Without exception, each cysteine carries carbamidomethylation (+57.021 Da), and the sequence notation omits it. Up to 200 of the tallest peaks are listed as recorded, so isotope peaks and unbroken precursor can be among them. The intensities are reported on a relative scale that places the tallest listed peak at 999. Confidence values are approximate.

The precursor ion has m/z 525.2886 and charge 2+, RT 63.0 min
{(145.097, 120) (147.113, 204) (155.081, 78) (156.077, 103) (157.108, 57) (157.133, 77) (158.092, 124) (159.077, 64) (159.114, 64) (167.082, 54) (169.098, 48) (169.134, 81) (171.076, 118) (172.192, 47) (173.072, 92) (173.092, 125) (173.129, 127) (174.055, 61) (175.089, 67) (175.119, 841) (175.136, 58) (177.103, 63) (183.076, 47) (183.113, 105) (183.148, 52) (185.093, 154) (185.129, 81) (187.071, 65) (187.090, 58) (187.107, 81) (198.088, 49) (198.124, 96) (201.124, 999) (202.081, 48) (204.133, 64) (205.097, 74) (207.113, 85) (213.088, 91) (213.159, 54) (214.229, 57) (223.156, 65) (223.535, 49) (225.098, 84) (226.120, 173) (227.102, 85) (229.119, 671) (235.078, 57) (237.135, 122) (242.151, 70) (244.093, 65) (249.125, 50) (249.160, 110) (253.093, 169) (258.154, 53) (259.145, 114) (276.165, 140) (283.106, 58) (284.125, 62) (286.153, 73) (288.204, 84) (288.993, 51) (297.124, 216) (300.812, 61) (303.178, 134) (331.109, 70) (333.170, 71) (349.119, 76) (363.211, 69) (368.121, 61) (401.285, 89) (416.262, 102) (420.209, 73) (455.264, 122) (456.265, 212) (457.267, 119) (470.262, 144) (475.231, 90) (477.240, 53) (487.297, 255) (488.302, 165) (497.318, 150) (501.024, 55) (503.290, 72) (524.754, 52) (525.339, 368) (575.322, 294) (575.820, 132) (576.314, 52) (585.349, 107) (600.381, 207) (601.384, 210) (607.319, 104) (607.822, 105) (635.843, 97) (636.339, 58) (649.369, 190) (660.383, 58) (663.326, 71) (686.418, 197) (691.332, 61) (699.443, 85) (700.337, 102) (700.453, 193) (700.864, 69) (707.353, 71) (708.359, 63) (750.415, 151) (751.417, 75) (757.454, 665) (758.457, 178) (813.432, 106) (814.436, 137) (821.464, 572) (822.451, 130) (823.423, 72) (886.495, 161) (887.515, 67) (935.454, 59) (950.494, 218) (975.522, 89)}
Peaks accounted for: 175.12 (y1+), 288.20 (y2+), 401.29 (y3+), 649.37 (y5+), 750.42 (y6+), 821.46 (y7+), 950.49 (y8+), 229.12 (b2+), 157.11 (y1-H2O+), 158.09 (y1-NH3+), 686.42 (y6-CH4SO+), 757.45 (y7-CH4SO+), 886.50 (y8-CH4SO+), 201.12 (a2+), 751.42 (y6+ isotope), 758.46 (y7-CH4SO+ isotope)
Peptide call: VEATTM(+15.99)LIR (confidence 0.99)
PTMs: oxidation on M6
Monoisotopic mass: 1048.5587 Da
Error: +3.8 ppm
Intensity explained: 34%
Cleavages seen: 7 of 8
Protein's organism: Rattus norvegicus
Measured neutral mass: 1048.563 Da
Likely also present: NSM(+15.99)VLALQR (2+, m/z 524.28): 202.08 (b2+), 303.18 (y2+), 349.12 (b3+), 416.26 (y3+), 487.30 (y4+), 600.38 (y5+)

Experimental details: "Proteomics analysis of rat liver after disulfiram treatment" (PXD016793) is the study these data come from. Source species: Rattus norvegicus. Recorded for this sample: strain: Sprague-Dawley; material: liver; treatment: none (standard diet alone); dose: 0 mg/kg body weight; medium: standard diet; time: 12 weeks. Peptides were produced with trypsin as the protease. Peptides were fragmented with HCD and the spectra were recorded on Q Exactive.